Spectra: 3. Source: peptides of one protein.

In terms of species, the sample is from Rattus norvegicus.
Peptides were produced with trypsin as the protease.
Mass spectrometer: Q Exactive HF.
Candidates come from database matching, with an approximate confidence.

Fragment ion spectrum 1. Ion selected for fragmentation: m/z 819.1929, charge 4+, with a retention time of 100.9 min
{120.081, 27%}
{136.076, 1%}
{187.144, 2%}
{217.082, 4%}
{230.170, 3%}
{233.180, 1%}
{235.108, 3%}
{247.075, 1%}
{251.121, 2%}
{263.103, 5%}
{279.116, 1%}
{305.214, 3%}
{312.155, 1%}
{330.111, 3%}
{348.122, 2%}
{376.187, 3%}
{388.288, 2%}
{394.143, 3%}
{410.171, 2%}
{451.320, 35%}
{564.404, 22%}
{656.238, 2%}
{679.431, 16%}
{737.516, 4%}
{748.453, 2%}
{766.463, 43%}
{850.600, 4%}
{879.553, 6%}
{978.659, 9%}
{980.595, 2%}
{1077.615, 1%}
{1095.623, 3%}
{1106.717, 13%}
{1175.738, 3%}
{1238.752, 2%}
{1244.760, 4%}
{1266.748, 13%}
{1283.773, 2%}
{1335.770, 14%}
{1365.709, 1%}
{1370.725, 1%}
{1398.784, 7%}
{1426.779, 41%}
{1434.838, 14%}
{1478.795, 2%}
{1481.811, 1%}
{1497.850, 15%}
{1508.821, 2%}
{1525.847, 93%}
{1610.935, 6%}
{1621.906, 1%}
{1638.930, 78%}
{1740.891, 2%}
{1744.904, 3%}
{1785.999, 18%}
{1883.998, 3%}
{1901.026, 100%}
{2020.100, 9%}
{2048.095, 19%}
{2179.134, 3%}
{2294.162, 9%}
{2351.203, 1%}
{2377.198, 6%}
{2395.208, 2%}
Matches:
1. [+304.2071]-K[+304.2071]LQQC[+57.0215]C[+57.0215]VIFDFMDTLSDLK[+304.2071] (99%)
Fragment ions: 451.320 is y1, 564.404 is y2, 679.431 is y3, 766.463 is y4, 879.553 is y5, 980.595 is y6, 1095.623 is y7, 737.516 is b1, 850.600 is b2, 978.659 is b3, 1106.717 is b4, 1266.748 is b5, 1426.779 is b6, 1525.847 is b7, 1638.930 is b8, 1785.999 is b9, 1901.026 is b10, 2048.095 is b11, 2179.134 is b12, 2294.162 is b13, 2395.208 is b14, 748.453 is y4-H2O, 1077.615 is y7-H2O, 1508.821 is b7-NH3, 1621.906 is b8-NH3, 1883.998 is b10-NH3, 2377.198 is b14-H2O, 1238.752 is a5, 1398.784 is a6, 1497.850 is a7, 1610.935 is a8, 2020.100 is a11, 217.082 is int(DT), 235.108 is int(FD-CO), 247.075 is int(MD), 251.121 is int(FM-CO), 263.103 is int(FD), 279.116 is int(FM), 330.111 is int(MDT-H2O), 348.122 is int(MDT), 376.187 is int(IFD), 394.143 is int(DFM), 410.171 is int(FDF), 120.081 is immonium F, 305.214 is cleaved tag

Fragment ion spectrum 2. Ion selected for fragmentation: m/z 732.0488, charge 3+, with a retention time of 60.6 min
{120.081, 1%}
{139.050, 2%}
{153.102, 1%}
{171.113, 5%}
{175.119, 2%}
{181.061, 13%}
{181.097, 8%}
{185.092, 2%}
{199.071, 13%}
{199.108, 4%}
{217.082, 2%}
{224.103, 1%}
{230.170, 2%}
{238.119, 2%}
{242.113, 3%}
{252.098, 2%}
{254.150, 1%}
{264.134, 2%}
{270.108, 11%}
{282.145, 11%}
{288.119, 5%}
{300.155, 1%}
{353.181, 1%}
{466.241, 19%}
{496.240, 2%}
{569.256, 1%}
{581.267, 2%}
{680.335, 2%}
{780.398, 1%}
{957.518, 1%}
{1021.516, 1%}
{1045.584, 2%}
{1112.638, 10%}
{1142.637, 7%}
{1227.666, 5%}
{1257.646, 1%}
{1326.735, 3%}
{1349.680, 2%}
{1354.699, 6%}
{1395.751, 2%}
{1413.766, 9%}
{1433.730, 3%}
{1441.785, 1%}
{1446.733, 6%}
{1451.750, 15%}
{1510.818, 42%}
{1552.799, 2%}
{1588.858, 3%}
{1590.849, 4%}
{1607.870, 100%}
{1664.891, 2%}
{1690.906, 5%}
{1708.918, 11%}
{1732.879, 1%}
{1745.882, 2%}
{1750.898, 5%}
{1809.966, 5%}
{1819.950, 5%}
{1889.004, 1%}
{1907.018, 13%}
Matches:
1. [+42.0106]-SSAPTTPPSVDK[+304.2071]VDGFSR (99%)
Fragment ions: 175.119 is y1, 466.241 is y4, 581.267 is y5, 680.335 is y6, 1112.638 is y7, 1227.666 is y8, 1326.735 is y9, 1413.766 is y10, 1510.818 is y11, 1607.870 is y12, 1708.918 is y13, 1809.966 is y14, 1907.018 is y15, 217.082 is b2, 288.119 is b3, 1395.751 is y10-H2O, 1590.849 is y12-NH3, 1690.906 is y13-H2O, 1889.004 is y15-H2O, 199.071 is b2-H2O, 270.108 is b3-H2O, 569.256 is b6-H2O, 171.113 is int(PT-CO), 181.097 is int(PT-H2O), 185.092 is int(PS), 199.108 is int(PT), 264.134 is int(PPS-H2O), 282.145 is int(PPS), 300.155 is int(PTT), 496.240 is int(PPSVD), 120.081 is immonium F

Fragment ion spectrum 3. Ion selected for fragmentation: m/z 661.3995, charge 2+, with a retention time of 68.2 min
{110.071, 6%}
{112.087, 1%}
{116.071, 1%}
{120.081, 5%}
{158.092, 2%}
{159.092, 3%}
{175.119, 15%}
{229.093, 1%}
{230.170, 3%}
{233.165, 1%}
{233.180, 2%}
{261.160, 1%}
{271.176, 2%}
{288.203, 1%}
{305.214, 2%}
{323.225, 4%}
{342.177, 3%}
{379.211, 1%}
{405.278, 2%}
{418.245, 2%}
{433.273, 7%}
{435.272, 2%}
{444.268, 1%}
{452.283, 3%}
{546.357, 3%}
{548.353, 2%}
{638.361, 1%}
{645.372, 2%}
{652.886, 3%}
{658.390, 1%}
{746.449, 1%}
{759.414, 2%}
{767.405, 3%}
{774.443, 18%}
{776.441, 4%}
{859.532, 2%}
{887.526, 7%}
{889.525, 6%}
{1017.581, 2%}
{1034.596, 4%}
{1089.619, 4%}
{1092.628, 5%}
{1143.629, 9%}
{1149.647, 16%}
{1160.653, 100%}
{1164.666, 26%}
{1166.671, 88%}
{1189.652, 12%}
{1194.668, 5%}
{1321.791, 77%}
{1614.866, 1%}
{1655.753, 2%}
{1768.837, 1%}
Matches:
1. [+304.2071]-QINNIFLR (99%)
Fragment ions: 175.119 is y1, 288.203 is y2, 435.272 is y3, 548.353 is y4, 776.441 is y6, 889.525 is y7, 433.273 is b1, 546.357 is b2, 774.443 is b4, 887.526 is b5, 1034.596 is b6, 158.092 is y1-NH3, 271.176 is y2-NH3, 418.245 is y3-NH3, 645.372 is y5-NH3, 759.414 is y6-NH3, 405.278 is a1, 746.449 is a4, 859.532 is a5, 652.886 is p-NH3++, 1321.791 is p, 112.087 is immonium R-NH3, 120.081 is immonium F, 305.214 is cleaved tag

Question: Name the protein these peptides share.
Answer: Serine/threonine-protein phosphatase 2A 56 kDa regulatory subunit (Ppp2r5e, A0ABK0LBC2).

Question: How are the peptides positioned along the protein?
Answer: SSAPTTPPSVDKVDGFSR (2-19), KLQQCCVIFDFMDTLSDLK (66-84), QINNIFLR (220-227).

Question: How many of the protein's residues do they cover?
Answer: 45 of 496 residues (9%).